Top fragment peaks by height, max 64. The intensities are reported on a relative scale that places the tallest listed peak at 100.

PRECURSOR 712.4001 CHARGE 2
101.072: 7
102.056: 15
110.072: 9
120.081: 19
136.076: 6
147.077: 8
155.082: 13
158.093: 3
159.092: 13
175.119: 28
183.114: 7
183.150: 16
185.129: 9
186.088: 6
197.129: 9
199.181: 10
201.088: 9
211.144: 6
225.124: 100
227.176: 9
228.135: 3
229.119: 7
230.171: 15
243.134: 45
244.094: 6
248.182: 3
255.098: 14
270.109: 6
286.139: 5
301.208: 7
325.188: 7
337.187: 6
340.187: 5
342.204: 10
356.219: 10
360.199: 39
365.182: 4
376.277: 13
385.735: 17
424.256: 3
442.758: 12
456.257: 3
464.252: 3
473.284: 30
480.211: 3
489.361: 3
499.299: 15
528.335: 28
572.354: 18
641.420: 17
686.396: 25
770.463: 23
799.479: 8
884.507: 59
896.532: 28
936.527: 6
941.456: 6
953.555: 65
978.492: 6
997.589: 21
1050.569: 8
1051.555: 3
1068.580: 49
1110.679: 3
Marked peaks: 101.072 [imm. Q], 102.056 [a1], 155.082 [internal GP], 158.093 [y1-NH3], 175.119 [y1], 183.150 [internal PL-CO], 186.088 [internal GQ], 199.181 [internal LL-CO], 211.144 [internal PL], 225.124 [b2-H2O], 227.176 [internal LL], 228.135 [internal LN], 229.119 [internal LD], 243.134 [b2], 270.109 [internal DGP], 286.139 [internal LDG], 325.188 [internal PLN], 342.204 [internal LLD], 356.219 [b3], 360.199 [y3], 424.256 [internal PLNV], 456.257 [y4-NH3], 473.284 [y4], 572.354 [y5], 686.396 [y6], 799.479 [y7], 896.532 [y8], 936.527 [y9-NH3], 953.555 [y9], 1050.569 [y10-H2O], 1051.555 [y10-NH3], 1068.580 [y10]
Peptide call: (+42.01)-SLLDGPLNVLGQR
Certainty: 99%
Not ruled out: none close
Mods: acetylation on the N-terminus | Molecular formula: C62H106N18O20 | Calculated monoisotopic mass: 1422.7831 Da | Bonds covered: 10 of 12 | Protein: T-complex protein 1 subunit alpha (TCP1, I3K6A8) | Protein's organism: Oreochromis niloticus | Order taken from the database: S1-L2, G11-Q12

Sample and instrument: The origin of the sample is Oreochromis niloticus niloticus. Sample conditions: fraction: 5. Digestion protease: trypsin. How were the spectra acquired? On Q Exactive, using HCD.